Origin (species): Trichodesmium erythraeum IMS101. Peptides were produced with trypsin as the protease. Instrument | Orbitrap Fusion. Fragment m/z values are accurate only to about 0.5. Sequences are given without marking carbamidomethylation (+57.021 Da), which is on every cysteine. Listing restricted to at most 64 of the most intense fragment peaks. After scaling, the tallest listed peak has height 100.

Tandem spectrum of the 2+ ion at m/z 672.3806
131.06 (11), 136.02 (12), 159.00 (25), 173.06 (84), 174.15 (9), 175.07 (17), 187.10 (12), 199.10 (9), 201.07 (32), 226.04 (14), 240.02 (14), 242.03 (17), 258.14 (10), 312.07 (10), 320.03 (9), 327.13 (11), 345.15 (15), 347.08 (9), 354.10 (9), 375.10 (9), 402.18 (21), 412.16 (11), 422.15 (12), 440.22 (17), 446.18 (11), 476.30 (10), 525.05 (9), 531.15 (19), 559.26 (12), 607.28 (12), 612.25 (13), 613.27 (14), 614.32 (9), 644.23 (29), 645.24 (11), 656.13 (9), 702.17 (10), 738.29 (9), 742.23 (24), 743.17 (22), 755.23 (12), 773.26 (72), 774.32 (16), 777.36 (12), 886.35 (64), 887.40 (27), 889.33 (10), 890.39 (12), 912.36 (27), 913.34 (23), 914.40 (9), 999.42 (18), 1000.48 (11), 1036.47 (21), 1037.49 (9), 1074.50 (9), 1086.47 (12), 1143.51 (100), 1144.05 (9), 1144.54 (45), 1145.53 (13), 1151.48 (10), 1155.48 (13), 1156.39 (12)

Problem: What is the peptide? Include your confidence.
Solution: TVGSLLELEINR
Confidence: confident, 99%

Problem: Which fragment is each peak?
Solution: 173.06 a2 | 175.07 y1 | 201.07 b2 | 240.02 b3-H2O | 258.14 b3 | 327.13 b4-H2O | 345.15 b4 | 402.18 y3 | 440.22 b5-H2O | 531.15 y4 | 644.23 y5 | 645.24 y5 iso1 | 773.26 y6 | 774.32 y6 iso1 | 886.35 y7 | 887.40 y7 iso1 | 999.42 y8 | 1000.48 y8 iso1 | 1086.47 y9 | 1143.51 y10 | 1151.48 b11-H2O

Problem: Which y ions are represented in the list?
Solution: y1, y3, y4, y5, y6, y7, y8, y9 and y10.

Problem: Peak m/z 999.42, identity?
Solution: Ion: y8. m/z: 999.42. Corresponds to the last 8 residues (LLELEINR), charge 1+.

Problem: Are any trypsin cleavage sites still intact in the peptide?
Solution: None present.